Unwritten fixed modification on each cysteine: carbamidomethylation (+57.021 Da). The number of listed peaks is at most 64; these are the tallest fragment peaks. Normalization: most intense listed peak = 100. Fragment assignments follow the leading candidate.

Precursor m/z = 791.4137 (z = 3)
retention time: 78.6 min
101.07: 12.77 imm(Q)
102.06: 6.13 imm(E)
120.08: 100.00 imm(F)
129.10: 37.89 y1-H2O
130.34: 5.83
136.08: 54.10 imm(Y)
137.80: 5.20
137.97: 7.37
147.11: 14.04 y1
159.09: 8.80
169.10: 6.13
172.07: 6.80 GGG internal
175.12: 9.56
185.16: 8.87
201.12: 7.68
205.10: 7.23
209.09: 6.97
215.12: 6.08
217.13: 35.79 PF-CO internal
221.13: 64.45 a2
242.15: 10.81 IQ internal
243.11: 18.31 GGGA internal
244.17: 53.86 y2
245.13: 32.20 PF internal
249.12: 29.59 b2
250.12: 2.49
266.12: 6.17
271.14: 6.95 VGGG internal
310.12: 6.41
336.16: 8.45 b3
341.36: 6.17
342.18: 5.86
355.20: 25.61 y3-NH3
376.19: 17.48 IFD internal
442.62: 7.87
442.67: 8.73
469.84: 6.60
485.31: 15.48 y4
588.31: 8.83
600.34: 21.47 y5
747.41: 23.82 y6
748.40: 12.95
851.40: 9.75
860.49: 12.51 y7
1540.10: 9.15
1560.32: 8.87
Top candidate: TFSTYVEPFVGGGAVIFDIQPK
Confidence: fairly confident
Modified residues: none
Chemical formula: C113H166N24O32
Calculated mass: 2371.2100 Da
Intensity explained: 77%
Bonds covered: 8 of 21
Protein: Site-specific DNA-methyltransferase (adenine-specific) (llaDCHIA, A0A0B7GY21)
Neutral mass: 2371.219 Da
Stretches of unproven order: T1-F2, T4-V15, I19-Q20

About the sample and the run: Sample conditions: material: cell pellet. Protein digestion was performed with trypsin. The peptides were measured on Q Exactive.